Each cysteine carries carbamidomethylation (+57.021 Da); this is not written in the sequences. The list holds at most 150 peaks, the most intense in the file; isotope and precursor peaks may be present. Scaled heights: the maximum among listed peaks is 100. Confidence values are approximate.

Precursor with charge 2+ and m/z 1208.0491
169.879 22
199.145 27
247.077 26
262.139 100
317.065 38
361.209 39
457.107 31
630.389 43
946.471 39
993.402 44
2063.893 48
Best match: DNDDATHSHQFM[+15.9949]QIEGLVVDK
Assignment confidence: 60%
Neutral mass: 2414.084 Da
Assigned peaks: 262.139 -> y2 | 630.389 -> y6 | 361.209 -> y3

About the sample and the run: Proteomics-type runs of Bacillus samples. Proteolytic enzyme: trypsin.